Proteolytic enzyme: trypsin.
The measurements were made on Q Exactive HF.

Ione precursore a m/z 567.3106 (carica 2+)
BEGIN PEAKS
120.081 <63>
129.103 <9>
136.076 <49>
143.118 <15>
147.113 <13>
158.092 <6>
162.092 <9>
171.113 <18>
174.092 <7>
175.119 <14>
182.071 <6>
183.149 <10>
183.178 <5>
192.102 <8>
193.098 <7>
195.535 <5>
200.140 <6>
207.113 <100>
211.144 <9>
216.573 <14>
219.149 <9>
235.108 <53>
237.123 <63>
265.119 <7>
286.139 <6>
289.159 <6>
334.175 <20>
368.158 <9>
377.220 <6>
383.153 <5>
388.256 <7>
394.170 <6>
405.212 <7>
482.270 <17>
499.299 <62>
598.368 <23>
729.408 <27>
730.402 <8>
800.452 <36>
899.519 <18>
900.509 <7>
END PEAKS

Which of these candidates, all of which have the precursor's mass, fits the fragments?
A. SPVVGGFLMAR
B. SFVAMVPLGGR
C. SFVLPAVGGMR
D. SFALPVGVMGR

Answer: B, SFVAMVPLGGR.

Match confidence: 0.99
Annotated peaks: a2 (207.113) | imm. F (120.081) | y5 (499.299) | b2 (235.108) | y8 (800.452) | y7 (729.408) | y6 (598.368) | b3 (334.175) | internal VA (171.113) | y9 (899.519) | y5-NH3 (482.270) | internal VA-CO (143.118) | y1 (175.119) | internal PL-CO (183.149) | internal PL (211.144) | b4 (405.212) | y1-NH3 (158.092) | y3 (289.159) | a4 (377.220)